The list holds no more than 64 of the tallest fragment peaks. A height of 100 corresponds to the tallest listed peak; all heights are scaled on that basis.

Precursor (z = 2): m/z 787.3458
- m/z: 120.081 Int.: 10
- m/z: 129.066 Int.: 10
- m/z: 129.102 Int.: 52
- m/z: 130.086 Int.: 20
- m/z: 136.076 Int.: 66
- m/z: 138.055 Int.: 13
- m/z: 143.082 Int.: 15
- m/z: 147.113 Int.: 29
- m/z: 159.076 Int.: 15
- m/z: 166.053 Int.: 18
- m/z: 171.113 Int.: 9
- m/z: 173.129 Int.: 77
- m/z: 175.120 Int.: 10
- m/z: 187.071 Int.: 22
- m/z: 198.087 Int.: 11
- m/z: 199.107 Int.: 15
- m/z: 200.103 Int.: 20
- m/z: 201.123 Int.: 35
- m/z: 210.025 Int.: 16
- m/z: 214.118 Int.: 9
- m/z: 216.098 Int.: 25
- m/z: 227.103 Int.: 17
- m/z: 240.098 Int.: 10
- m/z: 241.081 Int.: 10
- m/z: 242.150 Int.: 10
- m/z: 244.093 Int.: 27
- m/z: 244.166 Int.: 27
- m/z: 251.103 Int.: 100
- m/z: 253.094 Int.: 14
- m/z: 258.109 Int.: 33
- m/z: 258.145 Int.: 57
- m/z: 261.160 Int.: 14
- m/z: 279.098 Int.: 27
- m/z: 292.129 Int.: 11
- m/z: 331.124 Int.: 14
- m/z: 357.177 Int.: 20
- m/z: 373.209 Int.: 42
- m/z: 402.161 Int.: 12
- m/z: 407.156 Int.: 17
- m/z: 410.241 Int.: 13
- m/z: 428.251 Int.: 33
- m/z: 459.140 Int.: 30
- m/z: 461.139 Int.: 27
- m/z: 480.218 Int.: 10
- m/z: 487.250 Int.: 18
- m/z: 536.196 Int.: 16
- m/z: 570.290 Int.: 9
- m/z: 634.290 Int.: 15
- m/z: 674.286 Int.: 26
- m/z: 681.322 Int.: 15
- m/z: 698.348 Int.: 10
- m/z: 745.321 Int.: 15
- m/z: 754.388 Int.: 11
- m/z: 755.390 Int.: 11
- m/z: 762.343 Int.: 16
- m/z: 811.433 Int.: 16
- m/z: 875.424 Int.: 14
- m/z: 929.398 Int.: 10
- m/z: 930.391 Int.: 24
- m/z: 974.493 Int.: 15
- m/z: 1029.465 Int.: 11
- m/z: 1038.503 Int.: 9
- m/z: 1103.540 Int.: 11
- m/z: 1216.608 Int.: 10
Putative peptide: DYQEYIQM[Oxidation]NPEK
Probability: 99%
Modifications: oxidation on M8
Formula: C68H100N16O25S
Calculated monoisotopic mass: 1572.6766 Da
Precursor mass error: +0.3 ppm
Intensity explained: 42%
Bonds covered: 9 of 11
Protein: Lipoprotein (TDE_0753, Q73PP4)
Location: 72-83
Neutral mass: 1572.677 Da
Order taken from the database: D1-Y2, P10-E11
Peaks accounted for: 129.102 y1-H2O, 130.086 y1-NH3, 136.076 imm Y, 147.113 y1, 251.103 a2, 258.145 y2-H2O, 279.098 b2, 373.209 y3, 407.156 b3, 487.250 y4, 536.196 b4, 570.290 y5-CH4SO, 634.290 y5, 698.348 y6-CH4SO, 745.321 y6-NH3, 762.343 y6, 811.433 y7-CH4SO, 875.424 y7, 974.493 y8-CH4SO, 1038.503 y8, 1103.540 y9-CH4SO

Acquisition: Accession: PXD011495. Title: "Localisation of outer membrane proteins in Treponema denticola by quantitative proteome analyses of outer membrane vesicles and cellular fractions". Sample organism: Treponema denticola ATCC 35405. Sample details: strain: ATCC 35405. Proteins were subjected to digestion with trypsin. Mass spectrometer: Q Exactive.